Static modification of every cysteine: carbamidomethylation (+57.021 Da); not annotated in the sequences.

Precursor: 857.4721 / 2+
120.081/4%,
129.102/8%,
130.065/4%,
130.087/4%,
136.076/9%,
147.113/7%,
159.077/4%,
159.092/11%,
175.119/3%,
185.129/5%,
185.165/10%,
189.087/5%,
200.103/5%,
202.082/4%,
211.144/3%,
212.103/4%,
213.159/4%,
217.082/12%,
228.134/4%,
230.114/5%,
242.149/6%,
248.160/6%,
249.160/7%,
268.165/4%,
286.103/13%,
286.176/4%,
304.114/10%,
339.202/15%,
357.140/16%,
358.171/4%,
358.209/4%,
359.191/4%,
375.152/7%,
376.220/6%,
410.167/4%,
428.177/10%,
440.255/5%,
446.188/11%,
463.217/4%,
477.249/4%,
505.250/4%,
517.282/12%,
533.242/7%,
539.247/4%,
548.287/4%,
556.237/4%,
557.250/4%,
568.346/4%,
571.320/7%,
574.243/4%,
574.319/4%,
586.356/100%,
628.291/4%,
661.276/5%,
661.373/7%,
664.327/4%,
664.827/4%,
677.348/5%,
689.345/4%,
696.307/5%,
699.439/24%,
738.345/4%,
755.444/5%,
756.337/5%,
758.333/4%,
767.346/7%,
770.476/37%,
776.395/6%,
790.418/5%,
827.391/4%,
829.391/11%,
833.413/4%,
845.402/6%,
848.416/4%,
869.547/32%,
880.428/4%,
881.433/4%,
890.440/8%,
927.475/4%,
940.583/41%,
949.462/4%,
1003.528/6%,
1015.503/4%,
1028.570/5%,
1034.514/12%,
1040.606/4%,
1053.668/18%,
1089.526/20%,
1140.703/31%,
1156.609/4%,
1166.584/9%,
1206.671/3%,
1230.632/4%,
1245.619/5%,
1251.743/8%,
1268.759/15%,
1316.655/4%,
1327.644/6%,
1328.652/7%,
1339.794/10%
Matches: {"SESAAQSLAVALPLQTK": "very high, 99%"}
Modifications: none | Formula: C74H128N20O26 | Error: -0.7 ppm | Matched intensity: 60% | Bonds covered: 14 of 16 | Protein: Pleiotropic regulator 1 (PLRG1, O43660) | Location: 119-135 | Species: Homo sapiens | Measured neutral mass: 1712.930 Da
Explained peaks: 129.102 [y1-H2O+], 130.087 [y1-NH3+], 147.113 [y1+], 159.077 [internal SA], 185.129 [internal LA], 189.087 [a2+], 200.103 [internal AQ], 211.144 [internal LP], 212.103 [internal QT-H2O], 217.082 [b2+], 230.114 [internal QT], 242.149 [internal LQ], 248.160 [y2+], 286.103 [b3-H2O+], 304.114 [b3+], 339.202 [internal PLQ], 357.140 [b4-H2O+], 358.171 [internal SAAQ], 358.209 [y3-H2O+], 359.191 [y3-NH3+], 375.152 [b4+], 376.220 [y3+], 428.177 [b5-H2O+], 446.188 [b5+], 556.237 [b6-H2O+], 568.346 [y5-H2O+], 574.243 [b6+], 586.356 [y5+], 661.276 [b7+], 699.439 [y6+], 770.476 [y7+], 827.391 [b9-H2O+], 845.402 [b9+], 869.547 [y8+], 940.583 [y9+], 1015.503 [b11+], 1053.668 [y10+], 1140.703 [y11+], 1268.759 [y12+], 1339.794 [y13+]

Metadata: The sample was prepared from Homo sapiens. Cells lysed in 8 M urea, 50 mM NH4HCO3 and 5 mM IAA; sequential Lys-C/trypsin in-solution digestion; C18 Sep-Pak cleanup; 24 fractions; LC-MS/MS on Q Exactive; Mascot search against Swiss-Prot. Recorded for this sample: run type: fraction series; strain: MHCC97H; material: cells; health: hepatocellular carcinoma; method: Q Exactive, data-dependent LC-MS/MS; fraction: fraction 10. The fragments were produced by HCD.